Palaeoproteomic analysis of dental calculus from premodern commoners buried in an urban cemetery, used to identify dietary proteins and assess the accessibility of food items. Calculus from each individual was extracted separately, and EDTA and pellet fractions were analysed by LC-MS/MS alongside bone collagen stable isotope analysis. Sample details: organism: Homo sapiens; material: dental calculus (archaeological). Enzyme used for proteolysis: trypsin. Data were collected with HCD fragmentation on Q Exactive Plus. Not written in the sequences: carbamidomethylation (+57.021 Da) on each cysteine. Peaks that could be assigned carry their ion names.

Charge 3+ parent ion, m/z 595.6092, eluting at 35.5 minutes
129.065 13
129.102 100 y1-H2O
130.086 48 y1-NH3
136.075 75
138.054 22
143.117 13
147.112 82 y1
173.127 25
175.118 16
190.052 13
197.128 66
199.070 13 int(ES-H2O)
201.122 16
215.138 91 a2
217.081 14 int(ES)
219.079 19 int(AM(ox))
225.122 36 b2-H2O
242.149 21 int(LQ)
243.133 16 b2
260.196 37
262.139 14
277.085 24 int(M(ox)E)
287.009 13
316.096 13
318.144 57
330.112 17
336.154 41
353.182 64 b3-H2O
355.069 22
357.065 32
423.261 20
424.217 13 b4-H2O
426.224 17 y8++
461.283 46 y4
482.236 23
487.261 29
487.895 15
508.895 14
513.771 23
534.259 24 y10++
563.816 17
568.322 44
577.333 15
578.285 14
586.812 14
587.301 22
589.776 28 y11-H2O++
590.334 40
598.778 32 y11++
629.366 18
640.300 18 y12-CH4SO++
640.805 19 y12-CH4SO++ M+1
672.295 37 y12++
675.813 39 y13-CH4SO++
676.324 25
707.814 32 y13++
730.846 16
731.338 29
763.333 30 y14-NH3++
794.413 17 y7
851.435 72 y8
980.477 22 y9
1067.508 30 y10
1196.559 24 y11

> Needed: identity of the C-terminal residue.
The residue is lysine (K).

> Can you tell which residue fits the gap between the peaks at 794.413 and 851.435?
Difference 57.022, in line with glycine (G) (residue mass 57.021).

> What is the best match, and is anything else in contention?
ELQAM(ox)ESEGGFEGRTK
Certainty: confident, 99%
Lower-ranked matches: n/a

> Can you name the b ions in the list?
b2.

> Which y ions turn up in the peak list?
y1, y4, y7, y8, y9, y10, y11, y12 and y13.

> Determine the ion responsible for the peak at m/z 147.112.
That's y1 at m/z 147.112, in other words the last residue (K), charge 1+.